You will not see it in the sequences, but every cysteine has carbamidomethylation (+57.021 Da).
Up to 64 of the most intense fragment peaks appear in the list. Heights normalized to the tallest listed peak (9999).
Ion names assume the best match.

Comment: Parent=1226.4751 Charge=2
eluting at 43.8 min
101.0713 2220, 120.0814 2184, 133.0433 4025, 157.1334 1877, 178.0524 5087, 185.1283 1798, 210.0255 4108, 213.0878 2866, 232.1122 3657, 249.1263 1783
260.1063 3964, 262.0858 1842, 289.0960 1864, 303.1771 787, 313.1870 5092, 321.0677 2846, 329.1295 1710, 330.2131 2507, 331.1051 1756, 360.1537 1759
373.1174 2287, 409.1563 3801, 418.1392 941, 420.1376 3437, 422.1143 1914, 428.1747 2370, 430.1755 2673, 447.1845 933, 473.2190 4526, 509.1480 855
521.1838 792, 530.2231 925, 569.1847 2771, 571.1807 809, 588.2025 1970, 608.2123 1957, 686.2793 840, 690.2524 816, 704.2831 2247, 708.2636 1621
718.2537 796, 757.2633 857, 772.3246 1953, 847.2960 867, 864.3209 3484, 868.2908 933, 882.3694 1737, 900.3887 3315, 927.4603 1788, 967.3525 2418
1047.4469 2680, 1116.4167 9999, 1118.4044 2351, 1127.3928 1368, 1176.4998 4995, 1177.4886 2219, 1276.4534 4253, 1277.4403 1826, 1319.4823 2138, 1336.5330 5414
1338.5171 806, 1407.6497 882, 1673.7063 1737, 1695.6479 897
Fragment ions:
| m/z | ion |
|---|---|
| 249.1263 | y(2) |
| 409.1563 | y(3) |
| 569.1847 | y(4) |
| 757.2633 | y(6) |
| 1116.4167 | y(9) |
| 1276.4534 | y(10) |
| 185.1283 | b(2) |
| 313.1870 | b(3) |
| 473.2190 | b(4) |
| 772.3246 | b(7) |
| 900.3887 | b(8) |
| 1047.4469 | b(9) |
| 1176.4998 | b(10) |
| 1336.5330 | b(11) |
| 1695.6479 | b(14) |
| 882.3694 | b(8)-H2O |
| 1319.4823 | b(11)-NH3 |
| 157.1334 | a(2) |
| 213.0878 | internal PD |
| 232.1122 | internal CV-CO |
| 260.1063 | internal CV |
| 262.0858 | internal TC |
| 289.0960 | internal QC |
| 321.0677 | internal CC |
| 360.1537 | internal PDF |
| 373.1174 | internal CPD |
| 420.1376 | internal CCV |
| 422.1143 | internal TCC |
| 428.1747 | internal PDSQ |
| 447.1845 | internal PDFS |
| 509.1480 | internal STCC |
| 521.1838 | internal TCCV |
| 704.2831 | internal PDSQFE |
| 708.2636 | internal PDFSTC |
| 101.0713 | imm Q |
| 120.0814 | imm F |
| 133.0433 | imm C(cam) |
Hits:
  AIQCPDSQFECPDFSTCCVM (99%)
Modified residues: only the fixed ones
Precursor mass error: +1.9 ppm
Explained intensity: 68%
Source protein: Progranulin (GRN, P28799)
Location: 123-142
Observed mass: 2450.936 Da
Residues the ladder does not order: A1-I2, P5-S7, P12-F14, S15-T16, V19-M20

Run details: The sample under study is from Homo sapiens. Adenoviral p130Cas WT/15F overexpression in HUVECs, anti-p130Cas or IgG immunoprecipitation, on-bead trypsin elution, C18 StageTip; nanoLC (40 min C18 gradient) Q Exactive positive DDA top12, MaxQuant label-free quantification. Fragmentation was carried out by HCD.